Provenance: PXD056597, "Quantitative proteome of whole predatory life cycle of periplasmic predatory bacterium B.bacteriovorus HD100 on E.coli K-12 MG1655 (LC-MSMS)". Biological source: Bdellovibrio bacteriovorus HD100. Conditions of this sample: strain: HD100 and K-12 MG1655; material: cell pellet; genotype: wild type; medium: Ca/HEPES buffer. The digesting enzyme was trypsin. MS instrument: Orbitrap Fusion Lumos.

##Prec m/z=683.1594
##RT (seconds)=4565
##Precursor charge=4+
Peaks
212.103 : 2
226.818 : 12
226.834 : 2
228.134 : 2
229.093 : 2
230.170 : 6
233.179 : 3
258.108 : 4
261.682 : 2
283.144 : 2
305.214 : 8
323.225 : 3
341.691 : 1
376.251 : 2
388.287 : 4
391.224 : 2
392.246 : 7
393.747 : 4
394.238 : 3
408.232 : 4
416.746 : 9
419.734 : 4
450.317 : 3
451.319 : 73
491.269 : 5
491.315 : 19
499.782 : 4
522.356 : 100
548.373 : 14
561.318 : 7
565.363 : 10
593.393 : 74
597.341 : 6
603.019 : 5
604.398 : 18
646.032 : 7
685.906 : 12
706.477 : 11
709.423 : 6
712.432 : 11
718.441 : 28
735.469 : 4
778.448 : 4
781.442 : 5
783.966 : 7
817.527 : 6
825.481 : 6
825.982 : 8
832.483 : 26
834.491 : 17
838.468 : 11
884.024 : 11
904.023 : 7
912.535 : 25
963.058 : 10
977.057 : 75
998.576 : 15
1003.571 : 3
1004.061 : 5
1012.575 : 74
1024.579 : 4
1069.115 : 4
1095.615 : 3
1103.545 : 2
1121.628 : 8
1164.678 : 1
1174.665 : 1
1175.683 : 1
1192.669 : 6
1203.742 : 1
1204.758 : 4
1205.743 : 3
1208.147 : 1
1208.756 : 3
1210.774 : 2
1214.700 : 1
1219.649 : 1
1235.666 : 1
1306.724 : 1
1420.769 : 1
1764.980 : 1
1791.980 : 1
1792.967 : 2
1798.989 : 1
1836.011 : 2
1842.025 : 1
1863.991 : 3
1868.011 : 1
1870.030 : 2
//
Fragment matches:
- 451.32: y1
- 522.36: y2
- 261.68: y2^2
- 593.39: y3
- 706.48: y4
- 392.25: b1
- 491.32: b2
- 604.40: b3
- 718.44: b4
- 832.48: b5
- 1214.70: b9
- 685.91: b10^2
- 783.97: b12^2
- 834.49: b13^2
- 884.02: b14^2
- 912.54: b15^2
- 977.06: b16^2
- 1012.58: b17^2
- 1069.12: b18^2
- 825.48: b13-18^2
- 825.98: b13-17^2
- 904.02: b15-17^2
- 1003.57: b17-18^2
- 1004.06: b17-17^2
- 212.10: internal NP
- 228.13: internal LN
- 229.09: internal NN
- 258.11: internal GEA
- 305.21: whole tag
Interpretation: [TMTpro]-SVLNNPSVVRPVTVGEALAAK[TMTpro]
Assignment confidence: confident
Close rivals: n/a
Elemental formula: C109[13C]14H211N29[15N]4O35 | Calculated monoisotopic mass: 2728.6096 Da | Error: -0.4 ppm | Backbone bonds with an ion: 16 of 20 | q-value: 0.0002 | Precursor neutral mass: 2728.608 Da | Order taken from the database: P6-V9, P11-V12